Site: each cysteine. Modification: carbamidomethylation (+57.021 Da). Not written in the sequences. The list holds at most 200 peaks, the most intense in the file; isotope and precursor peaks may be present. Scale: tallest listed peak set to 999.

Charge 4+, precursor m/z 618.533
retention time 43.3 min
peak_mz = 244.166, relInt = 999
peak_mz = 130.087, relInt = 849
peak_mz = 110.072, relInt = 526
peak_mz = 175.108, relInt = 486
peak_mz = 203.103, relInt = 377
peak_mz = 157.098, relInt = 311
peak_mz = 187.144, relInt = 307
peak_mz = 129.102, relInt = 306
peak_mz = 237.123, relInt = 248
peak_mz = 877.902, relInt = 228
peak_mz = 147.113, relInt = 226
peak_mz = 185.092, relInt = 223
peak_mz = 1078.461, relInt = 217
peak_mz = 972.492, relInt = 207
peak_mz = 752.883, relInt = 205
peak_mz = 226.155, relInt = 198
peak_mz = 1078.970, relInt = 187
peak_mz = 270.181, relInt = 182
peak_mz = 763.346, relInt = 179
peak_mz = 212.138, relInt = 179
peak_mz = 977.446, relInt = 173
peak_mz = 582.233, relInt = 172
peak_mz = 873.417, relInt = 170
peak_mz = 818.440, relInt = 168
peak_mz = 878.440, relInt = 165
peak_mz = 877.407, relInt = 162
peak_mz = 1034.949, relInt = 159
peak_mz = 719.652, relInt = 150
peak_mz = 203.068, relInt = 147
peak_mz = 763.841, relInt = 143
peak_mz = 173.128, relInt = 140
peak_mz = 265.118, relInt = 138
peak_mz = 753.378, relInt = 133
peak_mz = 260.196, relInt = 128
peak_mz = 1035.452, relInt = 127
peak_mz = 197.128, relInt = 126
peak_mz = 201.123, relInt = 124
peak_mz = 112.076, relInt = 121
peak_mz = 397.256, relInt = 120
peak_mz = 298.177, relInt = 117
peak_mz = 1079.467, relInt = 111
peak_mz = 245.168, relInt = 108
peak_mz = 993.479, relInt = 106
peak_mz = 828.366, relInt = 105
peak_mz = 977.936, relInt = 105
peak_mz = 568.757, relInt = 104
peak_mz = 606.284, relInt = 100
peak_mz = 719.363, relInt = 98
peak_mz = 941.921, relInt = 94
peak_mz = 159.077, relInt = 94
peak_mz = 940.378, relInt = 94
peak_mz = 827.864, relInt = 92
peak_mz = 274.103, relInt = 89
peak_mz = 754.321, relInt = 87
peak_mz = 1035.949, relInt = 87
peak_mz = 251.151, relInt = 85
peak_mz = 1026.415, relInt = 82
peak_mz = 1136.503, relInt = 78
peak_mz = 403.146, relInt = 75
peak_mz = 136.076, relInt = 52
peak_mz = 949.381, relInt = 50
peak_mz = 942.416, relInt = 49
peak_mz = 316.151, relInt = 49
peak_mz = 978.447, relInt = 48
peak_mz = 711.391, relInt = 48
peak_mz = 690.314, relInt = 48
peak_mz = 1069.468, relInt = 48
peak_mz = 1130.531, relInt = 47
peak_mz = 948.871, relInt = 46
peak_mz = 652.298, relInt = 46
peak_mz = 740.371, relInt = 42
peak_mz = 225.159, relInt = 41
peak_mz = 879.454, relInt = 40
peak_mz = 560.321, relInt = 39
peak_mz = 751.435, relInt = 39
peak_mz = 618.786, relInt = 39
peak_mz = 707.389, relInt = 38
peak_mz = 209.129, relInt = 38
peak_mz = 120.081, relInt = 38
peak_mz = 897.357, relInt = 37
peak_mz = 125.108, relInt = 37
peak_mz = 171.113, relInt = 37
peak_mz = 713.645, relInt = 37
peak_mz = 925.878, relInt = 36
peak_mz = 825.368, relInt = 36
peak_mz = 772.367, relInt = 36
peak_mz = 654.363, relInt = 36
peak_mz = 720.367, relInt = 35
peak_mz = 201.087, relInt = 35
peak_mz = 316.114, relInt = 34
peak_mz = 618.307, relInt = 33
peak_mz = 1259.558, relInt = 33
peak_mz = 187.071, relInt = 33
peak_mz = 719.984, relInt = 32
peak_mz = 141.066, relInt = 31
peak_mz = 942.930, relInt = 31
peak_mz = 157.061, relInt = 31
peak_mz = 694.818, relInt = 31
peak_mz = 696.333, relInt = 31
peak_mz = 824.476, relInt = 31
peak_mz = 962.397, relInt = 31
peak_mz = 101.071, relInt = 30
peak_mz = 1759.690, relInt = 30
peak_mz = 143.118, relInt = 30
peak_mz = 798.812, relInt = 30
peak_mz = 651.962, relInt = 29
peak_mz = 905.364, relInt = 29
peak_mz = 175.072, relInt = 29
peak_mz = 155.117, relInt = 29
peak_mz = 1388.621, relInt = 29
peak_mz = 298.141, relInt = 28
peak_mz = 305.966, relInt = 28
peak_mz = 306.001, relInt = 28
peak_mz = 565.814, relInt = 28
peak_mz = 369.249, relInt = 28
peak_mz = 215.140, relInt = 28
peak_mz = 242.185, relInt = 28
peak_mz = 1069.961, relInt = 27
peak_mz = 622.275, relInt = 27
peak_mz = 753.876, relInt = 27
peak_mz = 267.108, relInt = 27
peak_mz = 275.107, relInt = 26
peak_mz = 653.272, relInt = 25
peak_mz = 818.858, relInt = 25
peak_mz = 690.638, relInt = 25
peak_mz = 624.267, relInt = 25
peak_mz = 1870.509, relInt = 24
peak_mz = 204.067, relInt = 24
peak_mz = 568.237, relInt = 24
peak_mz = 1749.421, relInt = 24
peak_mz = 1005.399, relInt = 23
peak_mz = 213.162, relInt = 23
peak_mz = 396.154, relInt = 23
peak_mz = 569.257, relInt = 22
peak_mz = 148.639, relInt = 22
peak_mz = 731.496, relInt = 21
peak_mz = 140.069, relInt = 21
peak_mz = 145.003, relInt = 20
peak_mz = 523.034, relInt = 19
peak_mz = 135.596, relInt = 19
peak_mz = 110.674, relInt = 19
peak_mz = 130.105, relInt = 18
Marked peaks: y1-NH3 at 130.087, imm(H) at 110.072, a2 at 175.108, b2 at 203.103, int TL-CO at 187.144, y1-H2O at 129.102, y14++ iso1 at 877.902, y1 at 147.113, b2-H2O at 185.092, y18++ at 1078.461, y18++ iso1 at 1078.970, y12++ at 763.346, y16++ at 977.446, y7 at 878.440, y14++ at 877.407, y17++ at 1034.949, int SD at 203.068, y12++ iso1 at 763.841, int LS-CO at 173.128, y2 at 260.196, y17++ iso1 at 1035.452, int TL-H2O at 197.128, int LS at 201.123, y3 at 397.256, b3-H2O at 298.177, y18++ iso2 at 1079.467, y8 at 993.479, y13++ iso1 at 828.366, y15++ at 941.921, int DA-CO at 159.077, y13++ at 827.864, int SDA at 274.103, y17++ iso2 at 1035.949, int HI at 251.151, int SDAE at 403.146, imm(Y) at 136.076, y15++ iso1 at 942.416, int LSD at 316.151, y17+++ at 690.314, y18-H2O++ at 1069.468, y9 at 1130.531, y16+++ iso1 at 652.298, y4 at 560.321, y5 at 707.389, imm(F) at 120.081, int AE at 201.087, int DAE at 316.114, int DA at 187.071, y11++ at 694.818, y16+++ at 651.962, int SD-CO at 175.072, y11 at 1388.621, int LSD-H2O at 298.141, int TL at 215.140, y2-H2O at 242.185, y18-H2O++ iso1 at 1069.961, int EH at 267.108, int SDA iso1 at 275.107, y13-H2O++ at 818.858, int EHE at 396.154, y1-H2O iso1 at 130.105
Call: TTLSDAEVEHEEHDGNFYHIK
Confidence in the match: 99%
Alternative assignments: n/a
Modified residues: none; Backbone bonds with an ion: 17 of 20; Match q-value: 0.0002; From protein: Valine--tRNA ligase (valS, Q180A1); Protein positions: 186-206

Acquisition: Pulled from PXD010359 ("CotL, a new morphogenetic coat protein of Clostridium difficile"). The sample was obtained from Clostridioides difficile 630. Proteolytic enzyme: trypsin. Which instrument and fragmentation? Q Exactive HF and HCD.